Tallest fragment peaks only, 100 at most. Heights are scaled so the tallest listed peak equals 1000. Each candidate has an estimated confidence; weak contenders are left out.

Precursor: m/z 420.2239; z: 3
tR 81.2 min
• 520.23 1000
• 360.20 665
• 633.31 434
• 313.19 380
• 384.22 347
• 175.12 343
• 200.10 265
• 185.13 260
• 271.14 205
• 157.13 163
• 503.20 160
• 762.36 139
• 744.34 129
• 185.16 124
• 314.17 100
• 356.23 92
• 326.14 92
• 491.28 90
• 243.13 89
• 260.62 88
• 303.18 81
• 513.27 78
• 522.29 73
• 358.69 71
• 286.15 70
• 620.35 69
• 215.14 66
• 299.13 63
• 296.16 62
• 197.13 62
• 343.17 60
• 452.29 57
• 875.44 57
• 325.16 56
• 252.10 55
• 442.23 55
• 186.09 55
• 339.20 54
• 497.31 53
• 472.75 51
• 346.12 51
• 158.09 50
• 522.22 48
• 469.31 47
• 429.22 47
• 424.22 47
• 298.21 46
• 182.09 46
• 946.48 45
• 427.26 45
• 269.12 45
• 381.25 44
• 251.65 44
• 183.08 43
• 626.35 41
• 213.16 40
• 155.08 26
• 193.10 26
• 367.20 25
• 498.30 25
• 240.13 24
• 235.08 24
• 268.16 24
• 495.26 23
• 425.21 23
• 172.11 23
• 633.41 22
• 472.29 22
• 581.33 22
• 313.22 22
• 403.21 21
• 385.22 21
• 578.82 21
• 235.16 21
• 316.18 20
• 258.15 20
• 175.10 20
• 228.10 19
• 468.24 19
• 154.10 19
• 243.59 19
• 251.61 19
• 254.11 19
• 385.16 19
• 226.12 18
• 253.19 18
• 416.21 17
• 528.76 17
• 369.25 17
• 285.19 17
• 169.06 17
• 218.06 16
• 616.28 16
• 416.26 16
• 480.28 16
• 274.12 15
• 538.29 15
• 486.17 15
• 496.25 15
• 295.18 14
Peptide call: IAQALELC[+57.0215]GQR (99%)
PTMs: carbamidomethylation on C8; Chemical formula: C52H91N17O17S; Intensity explained: 74%; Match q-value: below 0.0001; Precursor neutral mass: 1257.650 Da; Stretches of unproven order: I1-A2
Identified fragments: {"157.13": "a(2)", "158.09": "y(1)-NH3", "172.11": "internal AQ-CO", "175.12": "y(1)", "185.13": "b(2)", "186.09": "internal GQ", "200.10": "internal AQ", "215.14": "internal LE-CO", "218.06": "internal C[+57.0215]G", "243.13": "internal LE", "252.10": "y(4)-NH3++", "260.62": "y(4)++", "271.14": "internal AQA", "274.12": "internal LC[+57.0215]", "285.19": "a(3)", "286.15": "y(2)-NH3", "295.18": "b(3)-H2O", "296.16": "b(3)-NH3", "303.18": "y(2)", "313.19": "b(3)", "314.17": "internal ALE", "343.17": "y(3)-NH3", "346.12": "internal C[+57.0215]GQ", "356.23": "a(4)", "360.20": "y(3)", "367.20": "b(4)-NH3", "384.22": "b(4)", "429.22": "y(7)-H2O++", "442.23": "internal QALE", "469.31": "a(5)", "480.28": "b(5)-NH3", "497.31": "b(5)", "503.20": "y(4)-NH3", "520.23": "y(4)", "528.76": "y(9)-H2O++", "616.28": "y(5)-NH3", "626.35": "b(6)", "633.31": "y(5)", "744.34": "y(6)-H2O", "762.36": "y(6)", "875.44": "y(7)", "946.48": "y(8)"}

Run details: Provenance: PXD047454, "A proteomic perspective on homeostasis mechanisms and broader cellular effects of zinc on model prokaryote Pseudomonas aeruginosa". The sample is from Pseudomonas aeruginosa PAO1. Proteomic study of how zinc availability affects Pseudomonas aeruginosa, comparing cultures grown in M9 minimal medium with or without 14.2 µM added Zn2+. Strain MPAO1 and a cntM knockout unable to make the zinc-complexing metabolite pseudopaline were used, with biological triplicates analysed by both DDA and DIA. Cell pellets lysed in HEPES/SDS, benzonase, DTT/iodoacetamide, magnetic bead (SP3-like) clean-up, trypsin digestion; C18 nanoLC 240-min gradient on Q Exactive, DDA top10 and DIA 24 m/z windows. Conditions of this sample: material: cells; medium: M9 minimal medium; time: 16 h (mid-log phase). The enzyme used for digestion was trypsin. Acquired on Q Exactive.